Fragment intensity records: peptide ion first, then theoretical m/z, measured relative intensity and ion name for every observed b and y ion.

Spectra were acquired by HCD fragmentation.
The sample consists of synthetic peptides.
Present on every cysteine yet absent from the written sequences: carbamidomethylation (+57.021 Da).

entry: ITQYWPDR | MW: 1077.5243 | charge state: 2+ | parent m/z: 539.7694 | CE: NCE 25
#mz,Abund,Ion
736.341,100,y5
387.199,80,y3
864.400,76,y6
573.278,66,y4
215.139,39,b2
965.448,33,y7
483.227,32,y7++
432.704,28,y6++
343.198,15,b3
506.261,12,b4
175.119,10,y1
692.340,6,b5
287.143,3,y4++
290.146,3,y2
368.674,1,y5++
789.393,1,b6

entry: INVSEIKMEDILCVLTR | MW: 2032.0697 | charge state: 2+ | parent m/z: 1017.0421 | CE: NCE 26
#mz,Abund,Ion
853.944,100,y14++
1249.628,78,y10
1377.723,58,y11
656.361,46,b6
1118.587,46,y9
874.518,44,y7
648.350,37,y5
175.119,36,y1
761.434,20,y6
543.277,18,b5
1159.566,17,b10
745.907,14,y12++
903.479,14,y15++
1490.807,14,y12
228.134,13,b2
389.251,11,y3

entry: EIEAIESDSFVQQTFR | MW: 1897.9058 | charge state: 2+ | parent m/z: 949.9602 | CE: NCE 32
#mz,Abund,Ion
1343.623,100,y11
1214.580,74,y10
443.214,72,b4
372.177,54,b3
1012.521,53,y8
243.134,53,b2
679.352,44,y5
1127.548,30,y9
1456.707,30,y12
778.421,30,y6
551.294,24,y4
423.235,22,y3
925.489,20,y7
1527.744,17,y13
175.119,15,y1
322.187,14,y2
556.298,10,b5
1656.786,7,y14
685.340,5,b6
772.372,1,b7
887.399,1,b8
974.431,1,b9

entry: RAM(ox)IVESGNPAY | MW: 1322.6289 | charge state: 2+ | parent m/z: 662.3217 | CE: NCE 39
#mz,Abund,Ion
974.472,100,b9
350.171,47,y3
860.429,33,b8
716.376,33,b6
587.333,32,b5
488.265,24,b4
253.118,20,y2
182.081,18,y1
375.181,9,b3
803.408,7,b7
536.266,4,b10++
358.692,4,b6++
228.146,2,b2
402.208,2,b7++
487.740,1,b9++
1142.562,1,b11
430.718,1,b8++

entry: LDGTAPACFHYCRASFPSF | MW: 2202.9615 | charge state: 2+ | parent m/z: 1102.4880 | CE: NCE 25
#mz,Abund,Ion
873.879,100,y14++
988.433,86,y17++
350.171,59,y3
927.906,58,b16++
1746.752,50,y14
1271.563,31,y10
909.398,26,y15++
1134.504,24,y9
854.372,22,b15++
1854.805,21,b16
971.440,21,y8
1578.662,18,y12
1045.946,17,y18++
497.239,14,y4
959.922,12,y16++
789.834,12,y12++
1019.949,11,b18++
1070.472,10,b10
786.345,9,b8
253.118,9,y2

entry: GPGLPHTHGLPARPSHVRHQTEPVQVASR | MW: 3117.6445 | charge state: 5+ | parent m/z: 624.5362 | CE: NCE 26
#mz,Abund,Ion
694.881,100,b14++
854.125,98,y23+++
718.054,92,y19+++
560.315,84,y5
325.187,79,b4
432.257,68,y4
788.412,64,b22+++
155.081,57,b2
212.103,54,b3
853.786,51,b24+++
774.756,46,y21+++
333.188,39,y3
378.722,36,y7++
820.763,32,b23+++
484.259,22,b10++
756.436,20,y7
896.472,18,b25+++
820.442,17,y22+++
427.717,13,b9++
559.299,12,b6
262.151,11,y2
175.119,10,y1